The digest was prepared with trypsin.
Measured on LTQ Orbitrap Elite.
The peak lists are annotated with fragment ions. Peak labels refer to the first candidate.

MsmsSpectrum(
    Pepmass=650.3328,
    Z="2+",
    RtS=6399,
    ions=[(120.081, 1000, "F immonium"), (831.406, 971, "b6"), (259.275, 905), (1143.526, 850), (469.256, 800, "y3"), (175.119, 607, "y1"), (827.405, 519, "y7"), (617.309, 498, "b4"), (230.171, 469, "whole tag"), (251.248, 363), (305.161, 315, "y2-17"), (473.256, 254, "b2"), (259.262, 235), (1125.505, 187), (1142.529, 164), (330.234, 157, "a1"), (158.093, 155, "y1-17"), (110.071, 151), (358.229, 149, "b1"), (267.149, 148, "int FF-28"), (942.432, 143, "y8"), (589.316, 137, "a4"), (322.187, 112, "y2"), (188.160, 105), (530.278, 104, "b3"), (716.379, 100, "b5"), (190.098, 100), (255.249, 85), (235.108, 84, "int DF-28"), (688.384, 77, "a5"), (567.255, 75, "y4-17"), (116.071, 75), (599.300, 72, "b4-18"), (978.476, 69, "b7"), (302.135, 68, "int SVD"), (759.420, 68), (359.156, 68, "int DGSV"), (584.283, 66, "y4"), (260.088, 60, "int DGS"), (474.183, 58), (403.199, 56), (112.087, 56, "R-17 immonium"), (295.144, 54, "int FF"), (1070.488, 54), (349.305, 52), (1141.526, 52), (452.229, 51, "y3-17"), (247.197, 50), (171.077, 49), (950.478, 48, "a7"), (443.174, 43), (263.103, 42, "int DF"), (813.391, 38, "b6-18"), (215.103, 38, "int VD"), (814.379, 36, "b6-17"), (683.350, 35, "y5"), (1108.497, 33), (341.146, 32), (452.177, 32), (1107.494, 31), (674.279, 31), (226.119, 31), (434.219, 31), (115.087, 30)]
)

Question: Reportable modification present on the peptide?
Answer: Yes, the following: a TMT 6/10/11-plex tag on the N-terminus.

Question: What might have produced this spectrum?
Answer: (+229.16)-QDGSVDFFR (99%)